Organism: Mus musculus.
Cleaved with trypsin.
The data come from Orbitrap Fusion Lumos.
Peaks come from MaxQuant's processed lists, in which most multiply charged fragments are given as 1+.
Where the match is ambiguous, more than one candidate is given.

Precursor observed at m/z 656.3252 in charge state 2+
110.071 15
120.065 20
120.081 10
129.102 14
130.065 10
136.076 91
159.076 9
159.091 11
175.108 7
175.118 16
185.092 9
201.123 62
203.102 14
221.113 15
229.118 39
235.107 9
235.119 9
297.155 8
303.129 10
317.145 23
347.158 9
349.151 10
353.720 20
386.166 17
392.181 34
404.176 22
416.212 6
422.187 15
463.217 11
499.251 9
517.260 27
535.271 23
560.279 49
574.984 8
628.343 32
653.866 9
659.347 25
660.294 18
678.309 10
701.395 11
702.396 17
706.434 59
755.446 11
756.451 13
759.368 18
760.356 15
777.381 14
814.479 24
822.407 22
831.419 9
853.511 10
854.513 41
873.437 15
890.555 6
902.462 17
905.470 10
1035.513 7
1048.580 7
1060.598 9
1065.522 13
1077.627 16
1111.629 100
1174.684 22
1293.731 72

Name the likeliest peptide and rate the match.
DLYANTVLSGGTT (prob. 99%)

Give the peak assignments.
y1 (120.065) | y2 (221.113) | y5 (422.187) | y6 (535.271) | b2 (229.118) | b3 (392.181) | b4 (463.217) | b6 (678.309) | b7 (777.381) | y2-H2O (203.102) | y4-H2O (317.145) | y5-H2O (404.176) | y6-H2O (517.260) | y9-H2O (831.419) | y10-H2O (902.462) | y11-H2O (1065.522) | b6-H2O (660.294) | b7-H2O (759.368) | b7-NH3 (760.356) | b8-NH3 (873.437) | a2 (201.123) | internal SGGT (303.129) | internal YAN (349.151) | Y immonium (136.076)